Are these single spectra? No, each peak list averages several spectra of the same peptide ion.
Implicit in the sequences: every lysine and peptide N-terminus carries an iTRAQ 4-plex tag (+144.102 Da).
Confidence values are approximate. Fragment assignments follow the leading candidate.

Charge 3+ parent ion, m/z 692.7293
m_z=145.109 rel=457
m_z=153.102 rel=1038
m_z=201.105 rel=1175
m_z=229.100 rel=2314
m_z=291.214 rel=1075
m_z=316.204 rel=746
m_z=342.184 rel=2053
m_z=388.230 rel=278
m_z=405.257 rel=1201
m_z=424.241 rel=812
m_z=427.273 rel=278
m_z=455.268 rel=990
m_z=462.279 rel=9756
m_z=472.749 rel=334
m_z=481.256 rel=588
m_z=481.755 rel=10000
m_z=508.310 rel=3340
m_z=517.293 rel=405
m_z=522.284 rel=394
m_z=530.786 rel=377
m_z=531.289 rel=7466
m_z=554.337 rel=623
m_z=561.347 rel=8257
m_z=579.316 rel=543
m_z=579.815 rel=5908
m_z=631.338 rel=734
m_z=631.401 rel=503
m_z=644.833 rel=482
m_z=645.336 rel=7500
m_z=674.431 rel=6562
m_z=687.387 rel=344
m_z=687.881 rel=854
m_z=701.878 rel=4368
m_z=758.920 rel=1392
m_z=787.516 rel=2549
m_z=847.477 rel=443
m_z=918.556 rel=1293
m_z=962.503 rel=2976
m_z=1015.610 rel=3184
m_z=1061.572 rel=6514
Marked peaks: 291.214 [y(1) +K] | 405.257 [y(2) +N] | 462.279 [y(3) +G] | 561.347 [y(4) +V] | 674.431 [y(5) +L] | 787.516 [y(6) +I] | 918.556 [y(7) +M] | 1015.610 [y(8) +P] | 508.310 [y(8) 2+] | 631.401 [b(3) +VKD] | 316.204 [b(3) 2+] | 847.477 [b(5) +TD] | 424.241 [b(5) 2+] | 962.503 [b(6) +D] | 481.755 [b(6) 2+] | 1061.572 [b(7) +V] | 531.289 [b(7) 2+] | 579.815 [b(8) 2+ +P] | 645.336 [b(9) 2+ +M] | 701.878 [b(10) 2+ +I] | 388.230 [y(2)-NH3] | 472.749 [b(6)-H2O 2+] | 522.284 [b(7)-H2O 2+] | 201.105 [int(PM-CO)] | 229.100 [int(PM)] | 342.184 [int(PMI)] | 455.268 [int(PMIL)] | 554.337 [int(PMILV)] | 145.109 [intact tag]
Match: VKDTDDVPMILVGNK, 99%
Elemental formula: C83[13C]9H158N21[15N]3O27S

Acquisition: The analysed material came from Plasmodium falciparum. Peptide fragmentation: HCD.